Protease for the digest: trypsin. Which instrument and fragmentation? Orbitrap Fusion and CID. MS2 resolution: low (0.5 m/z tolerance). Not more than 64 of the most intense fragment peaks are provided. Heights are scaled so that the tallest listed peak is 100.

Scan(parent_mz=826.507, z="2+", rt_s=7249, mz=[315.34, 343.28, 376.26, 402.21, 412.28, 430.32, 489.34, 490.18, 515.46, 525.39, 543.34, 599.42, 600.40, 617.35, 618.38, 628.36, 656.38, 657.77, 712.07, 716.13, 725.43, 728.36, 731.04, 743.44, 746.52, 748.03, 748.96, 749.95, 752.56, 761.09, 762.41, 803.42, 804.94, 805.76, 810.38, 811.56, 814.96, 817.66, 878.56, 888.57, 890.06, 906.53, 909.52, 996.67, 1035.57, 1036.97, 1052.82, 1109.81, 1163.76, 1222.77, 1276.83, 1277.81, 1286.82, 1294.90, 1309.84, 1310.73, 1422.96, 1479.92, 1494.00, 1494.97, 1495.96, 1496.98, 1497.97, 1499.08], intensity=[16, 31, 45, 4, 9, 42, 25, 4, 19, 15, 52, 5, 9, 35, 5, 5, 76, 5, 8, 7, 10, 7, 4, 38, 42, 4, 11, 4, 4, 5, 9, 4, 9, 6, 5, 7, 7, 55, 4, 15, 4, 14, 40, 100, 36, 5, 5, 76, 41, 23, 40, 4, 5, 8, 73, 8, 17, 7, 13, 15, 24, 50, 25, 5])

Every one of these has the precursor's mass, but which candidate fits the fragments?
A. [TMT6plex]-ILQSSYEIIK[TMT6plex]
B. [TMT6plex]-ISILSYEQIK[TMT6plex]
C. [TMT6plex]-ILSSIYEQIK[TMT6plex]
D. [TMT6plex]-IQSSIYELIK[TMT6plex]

B.

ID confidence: confident, 99%
Fragment matches: y6 996.67, b4 656.38, y7 1109.81, y9 1309.84, p-H2O++ 817.66, b3 543.34, y1 376.26, b2 430.32, y4 746.52, b8 1163.76, b9 1276.83, y5 909.52, b5 743.44, b7 1035.57, y3 617.35, b1 343.28, y2 489.34, y8 1222.77, a3 515.46, a1 315.34, b6-H2O 888.57, b3-H2O 525.39, b6 906.53, b5-H2O 725.43, b2-H2O 412.28, y3-NH3 600.40, y9 isotope 1310.73, y4-H2O 728.36, a4 628.36, y3-H2O 599.42, y3 isotope 618.38, b9 isotope 1277.81, a2 402.21, a6 878.56, y2 isotope 490.18